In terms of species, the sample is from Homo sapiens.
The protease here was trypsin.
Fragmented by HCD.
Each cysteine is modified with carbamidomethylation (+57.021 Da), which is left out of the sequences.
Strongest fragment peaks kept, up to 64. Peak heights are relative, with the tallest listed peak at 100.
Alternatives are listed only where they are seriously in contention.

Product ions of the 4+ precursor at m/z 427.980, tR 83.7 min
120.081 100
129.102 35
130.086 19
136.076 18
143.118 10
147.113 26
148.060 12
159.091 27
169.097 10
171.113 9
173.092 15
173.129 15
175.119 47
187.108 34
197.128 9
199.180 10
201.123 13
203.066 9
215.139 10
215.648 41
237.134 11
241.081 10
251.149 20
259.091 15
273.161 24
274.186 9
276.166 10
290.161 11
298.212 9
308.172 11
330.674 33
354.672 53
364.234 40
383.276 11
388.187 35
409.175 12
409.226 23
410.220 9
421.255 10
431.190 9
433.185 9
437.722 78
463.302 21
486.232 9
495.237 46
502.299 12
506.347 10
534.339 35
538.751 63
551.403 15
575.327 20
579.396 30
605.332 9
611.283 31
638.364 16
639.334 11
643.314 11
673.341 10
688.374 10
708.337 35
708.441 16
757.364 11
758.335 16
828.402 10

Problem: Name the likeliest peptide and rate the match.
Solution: LLHVAVSDVN(deam)DDVRR (0.99)

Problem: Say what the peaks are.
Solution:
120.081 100 ?
129.102 35 ?
130.086 19 ?
136.076 18 ?
143.118 10 internal VA-CO
147.113 26 ?
148.060 12 ?
159.091 27 ?
169.097 10 internal VS-H2O
171.113 9 internal VA
173.092 15 ?
173.129 15 ?
175.119 47 y1
187.108 34 internal VS
197.128 9 ?
199.180 10 a2
201.123 13 ?
203.066 9 internal SD
215.139 10 ?
215.648 41 y3++
237.134 11 internal HV
241.081 10 ?
251.149 20 internal LH
259.091 15 ?
273.161 24 y4++
274.186 9 ?
276.166 10 ?
290.161 11 ?
298.212 9 ?
308.172 11 internal HVA
330.674 33 y5++
354.672 53 ?
364.234 40 b3
383.276 11 ?
388.187 35 y6++
409.175 12 ?
409.226 23 ?
410.220 9 ?
421.255 10 internal LHVA
431.190 9 ?
433.185 9 ?
437.722 78 y7++
463.302 21 b4
486.232 9 y8-H2O++
495.237 46 y8++
502.299 12 ?
506.347 10 a5
534.339 35 b5
538.751 63 y9++
551.403 15 ?
575.327 20 ?
579.396 30 ?
605.332 9 ?
611.283 31 ?
638.364 16 ?
639.334 11 ?
643.314 11 y5-NH3
673.341 10 y12++
688.374 10 ?
708.337 35 ?
708.441 16 ?
757.364 11 y6-H2O
758.335 16 y6-NH3
828.402 10 ?

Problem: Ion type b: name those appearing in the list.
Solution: b3, b4 and b5.

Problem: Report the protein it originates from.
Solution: 26S proteasome non-ATPase regulatory subunit 1 (PSMD1, Q99460), residues 602 to 616.

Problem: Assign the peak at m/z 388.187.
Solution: m/z 388.187 is y6++: the last 6 residues (NDDVRR), charge 2+.

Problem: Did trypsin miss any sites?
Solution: 1 missed, following R14.